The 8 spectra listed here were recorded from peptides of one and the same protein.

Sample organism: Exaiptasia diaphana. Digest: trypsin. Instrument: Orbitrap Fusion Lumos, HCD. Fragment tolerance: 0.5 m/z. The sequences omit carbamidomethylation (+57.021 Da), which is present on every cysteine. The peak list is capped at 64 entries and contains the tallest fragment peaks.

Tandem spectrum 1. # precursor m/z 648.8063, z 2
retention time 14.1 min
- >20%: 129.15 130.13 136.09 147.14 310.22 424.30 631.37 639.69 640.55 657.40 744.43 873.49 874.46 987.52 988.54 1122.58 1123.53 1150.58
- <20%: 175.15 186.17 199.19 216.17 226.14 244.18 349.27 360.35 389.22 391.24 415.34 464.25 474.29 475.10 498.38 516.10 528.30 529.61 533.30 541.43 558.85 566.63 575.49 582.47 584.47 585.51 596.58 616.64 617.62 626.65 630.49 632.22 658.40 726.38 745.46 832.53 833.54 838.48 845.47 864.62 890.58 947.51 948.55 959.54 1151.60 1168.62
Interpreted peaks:
ion	m/z
y1 +K	147.14
y2 +Y	310.22
y3 +N	424.30
b3 +REE	415.34
b4 +L	528.30
b5 +E	657.40
b6 +S	744.43
b7 +E	873.49
b8 +N	987.52
b9 +Y	1150.58
b6-H2O	726.38
a1	129.15
a7	845.47
a8	959.54
a9 or y9-H2O	1122.58
precursor-H2O^2	639.69
immonium Y	136.09
b5+i	658.40
b6+i	745.46
b7+i	874.46
b8+i	988.54
b9+i	1151.60
Interpretation: REELESENYK, probability 99%

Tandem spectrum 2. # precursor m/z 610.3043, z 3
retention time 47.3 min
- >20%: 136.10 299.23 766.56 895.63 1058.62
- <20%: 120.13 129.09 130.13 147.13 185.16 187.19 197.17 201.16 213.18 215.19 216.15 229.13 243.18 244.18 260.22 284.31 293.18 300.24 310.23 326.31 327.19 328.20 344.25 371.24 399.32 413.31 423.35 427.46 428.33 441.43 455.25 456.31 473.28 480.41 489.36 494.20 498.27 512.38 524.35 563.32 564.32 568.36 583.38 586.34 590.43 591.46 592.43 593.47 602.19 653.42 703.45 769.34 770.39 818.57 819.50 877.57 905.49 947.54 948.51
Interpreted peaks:
ion	m/z
y1 +K	147.13
y2 +L	260.22
y4 +TQ	489.36
y5 +T	590.43
y6 +L	703.45
y7 +D	818.57
y8 +E	947.54
b4	494.20
b6 +M(ox)Q	769.34
y1-H2O	129.09
y2-NH3	243.18
y3-NH3	371.24
immonium Y	136.10
y5+i	591.46
b6+i	770.39
y7+i	819.50
y8+i	948.51
Interpretation: SKYDM(ox)QIEDLTTQLK, probability 99%

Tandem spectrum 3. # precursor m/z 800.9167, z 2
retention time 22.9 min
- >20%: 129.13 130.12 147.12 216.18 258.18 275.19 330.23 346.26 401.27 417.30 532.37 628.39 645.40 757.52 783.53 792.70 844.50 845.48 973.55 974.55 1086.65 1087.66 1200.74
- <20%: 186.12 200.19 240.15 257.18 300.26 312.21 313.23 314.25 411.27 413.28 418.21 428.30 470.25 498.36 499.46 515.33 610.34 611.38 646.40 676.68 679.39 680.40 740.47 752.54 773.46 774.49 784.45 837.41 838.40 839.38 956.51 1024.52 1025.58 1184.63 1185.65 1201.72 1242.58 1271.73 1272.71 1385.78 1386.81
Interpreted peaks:
ion	m/z
y1 +K	147.12
y2 +Q	275.19
y3 +A	346.26
y4 +A	417.30
y5 +D	532.37
y6 +L	645.40
y7 +Q	773.46
y8 +A	844.50
y9 +E	973.55
y10 +L	1086.65
y11 +N	1200.74
y12 +A	1271.73
y13 +N	1385.78
b2 +SK	216.18
b3 +N	330.23
b4 +A	401.27
b5 +N	515.33
b6 +L	628.39
b9 +EAQ	956.51
b11 +LD	1184.63
y1-H2O	129.13
y2-H2O	257.18
y2-NH3	258.18
b3-H2O	312.21
b3-NH3	313.23
b5-NH3	498.36
b6-H2O	610.34
b6-NH3	611.38
b7-NH3	740.47
b7 or y14^2	757.52
y4+i	418.21
y6+i	646.40
y7+i	774.49
y8+i	845.48
y9+i	974.55
b11+i	1185.65
y11+i	1201.72
y12+i	1272.71
Interpretation: SKNANLEAQLDAAQK, probability 99%

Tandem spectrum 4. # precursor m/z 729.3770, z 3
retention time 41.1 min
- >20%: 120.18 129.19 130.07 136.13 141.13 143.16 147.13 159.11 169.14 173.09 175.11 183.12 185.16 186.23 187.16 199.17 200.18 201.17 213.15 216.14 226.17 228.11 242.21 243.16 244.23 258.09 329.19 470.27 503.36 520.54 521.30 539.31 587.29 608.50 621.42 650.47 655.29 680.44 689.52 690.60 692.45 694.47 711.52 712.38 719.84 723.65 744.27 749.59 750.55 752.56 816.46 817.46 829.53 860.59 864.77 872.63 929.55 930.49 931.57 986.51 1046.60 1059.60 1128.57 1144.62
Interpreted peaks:
ion	m/z
y1 +R	175.11
y4 +IQS	503.36
y6 +AD	689.52
y7 +Q	817.46
y8 +L	930.49
y10^2 +NK	587.29
y12^2 +TN	694.47
y15^2 +LQD	872.63
y16^2 +N	929.55
y17^2 +I	986.51
b2 +TN	216.14
b3 +I	329.19
b10	1128.57
b13^2 +KLQ	749.59
b5-NH3	539.31
precursor-H2O^3	723.65
y6+i	690.60
y8+i	931.57
Interpretation: TNINLQDTNNKLQADIQSR, probability 99%

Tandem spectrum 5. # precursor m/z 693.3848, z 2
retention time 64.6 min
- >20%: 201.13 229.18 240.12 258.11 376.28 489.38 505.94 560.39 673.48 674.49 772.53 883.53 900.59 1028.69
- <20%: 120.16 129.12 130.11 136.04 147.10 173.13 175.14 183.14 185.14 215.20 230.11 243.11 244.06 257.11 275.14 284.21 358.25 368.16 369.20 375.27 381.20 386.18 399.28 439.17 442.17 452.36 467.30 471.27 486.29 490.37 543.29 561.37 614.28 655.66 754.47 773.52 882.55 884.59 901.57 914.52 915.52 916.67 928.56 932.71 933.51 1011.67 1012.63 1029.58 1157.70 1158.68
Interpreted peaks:
ion	m/z
y1 +K	147.10
y2 +Q	275.14
y3 +T	376.28
y4 +L	489.38
y5 +A	560.39
y6 +L	673.48
y7 +V	772.53
y8 +Q	900.59
y9 +Q	1028.69
y10 +E	1157.70
b2 +DL	229.18
b3 +E	358.25
b4 +Q	486.29
b5 +Q	614.28
y1-H2O	129.12
y2-NH3	258.11
y4-H2O	471.27
y5-NH3	543.29
y7-H2O	754.47
y8-H2O	882.55
y8-NH3	883.53
y9-NH3	1011.67
a2	201.13
y4+i	490.37
y5+i	561.37
y6+i	674.49
y7+i	773.52
y8-NH3+i	884.59
y8+i	901.57
y9-NH3+i	1012.63
y9+i	1029.58
y10+i	1158.68
Interpretation: DLEQQVLALTQK, probability 99%

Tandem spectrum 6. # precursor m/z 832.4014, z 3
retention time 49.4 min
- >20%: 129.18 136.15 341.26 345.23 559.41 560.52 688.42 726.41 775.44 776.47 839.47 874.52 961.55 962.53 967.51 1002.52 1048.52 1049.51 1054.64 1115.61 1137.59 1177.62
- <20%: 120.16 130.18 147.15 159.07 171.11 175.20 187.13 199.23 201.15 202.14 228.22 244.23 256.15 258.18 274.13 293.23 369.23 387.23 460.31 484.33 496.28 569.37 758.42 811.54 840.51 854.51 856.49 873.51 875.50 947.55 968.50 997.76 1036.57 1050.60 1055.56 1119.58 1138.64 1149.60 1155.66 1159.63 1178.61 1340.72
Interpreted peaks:
ion	m/z
y1 +R	175.20
y3 +GL	345.23
y4 +D	460.31
y5 +V	559.41
y6 +E	688.42
y7 +S	775.44
y8 +V	874.52
y9 +S	961.55
y10 +S	1048.52
y11 +E	1177.62
y12 +Y	1340.72
b2 +IS	201.15
b5 +SAH	496.28
b7 +TE	726.41
b8 +L	839.47
b9 +Q	967.51
b9^2	484.33
b10 +S	1054.64
b11 +T	1155.66
b15^2	811.54
y7-NH3	758.42
y8-H2O	856.49
y11-H2O	1159.63
b4-H2O	341.26
b10-H2O	1036.57
b11-H2O	1137.59
a6 or b11-H2O^2	569.37
immonium Y	136.15
y7+i	776.47
y8+i	875.50
y9+i	962.53
b9+i	968.50
y10+i	1049.51
b10+i	1055.56
b11-H2O+i	1138.64
y11+i	1178.61
Interpretation: ISSAHTELQSTYESSVSEVDGLR, probability 99%

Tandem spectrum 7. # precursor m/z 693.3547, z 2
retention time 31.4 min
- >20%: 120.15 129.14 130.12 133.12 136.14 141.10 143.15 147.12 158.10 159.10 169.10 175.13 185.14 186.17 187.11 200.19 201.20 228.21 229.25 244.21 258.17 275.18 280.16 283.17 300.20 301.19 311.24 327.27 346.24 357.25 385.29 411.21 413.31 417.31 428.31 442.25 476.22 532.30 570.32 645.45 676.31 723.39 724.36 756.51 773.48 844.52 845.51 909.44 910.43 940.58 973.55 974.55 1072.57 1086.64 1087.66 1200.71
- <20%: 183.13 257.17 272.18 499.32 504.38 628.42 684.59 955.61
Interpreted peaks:
ion	m/z
y1 +K	147.12
y2 +Q	275.18
y3 +A	346.24
y4 +A	417.31
y5 +D	532.30
y6 +L	645.45
y7 +Q	773.48
y8 +A	844.52
y9 +E	973.55
y10 +L	1086.64
y11 +N	1200.71
b2 +NA	186.17
b3 +N	300.20
b4 +L	413.31
y1-H2O	129.14
y2-H2O	257.17
y2-NH3	258.17
y6-NH3	628.42
b2-NH3	169.10
b3-NH3	283.17
b7-H2O	723.39
a2	158.10
a3	272.18
a4	385.29
precursor-H2O^2	684.59
y8+i	845.51
y9+i	974.55
y10+i	1087.66
Interpretation: NANLEAQLDAAQK, probability 99%

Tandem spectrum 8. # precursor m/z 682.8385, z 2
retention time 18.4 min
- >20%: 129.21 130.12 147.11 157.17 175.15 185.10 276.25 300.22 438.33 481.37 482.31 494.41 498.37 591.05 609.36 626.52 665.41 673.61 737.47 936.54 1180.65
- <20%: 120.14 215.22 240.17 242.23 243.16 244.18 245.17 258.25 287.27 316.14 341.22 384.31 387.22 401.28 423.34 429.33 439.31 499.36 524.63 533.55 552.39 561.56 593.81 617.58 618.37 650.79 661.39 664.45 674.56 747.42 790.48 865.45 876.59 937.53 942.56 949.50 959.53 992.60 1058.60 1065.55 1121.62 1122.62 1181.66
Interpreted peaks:
ion	m/z
y1 +K	147.11
y2 +E	276.25
y3 +F	423.34
y4 +A	494.41
y5 +D	609.36
y6 +K	737.47
y7 +Q	865.45
y8 +A	936.54
y9 +E	1065.55
y9^2	533.55
y10 +D	1180.65
y10^2	591.05
y11^2 +A	626.52
b2 +LA	185.10
b3 +D	300.22
b4 +E	429.33
b9	942.56
y1-H2O	129.21
y2-H2O	258.25
a2	157.17
a4	401.28
precursor-H2O^2	673.61
immonium F	120.14
y8+i	937.53
y10+i	1181.66
Interpretation: LADEAQKDAFEK, probability 99%

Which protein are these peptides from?
Uncharacterized protein (A0A913WWE5).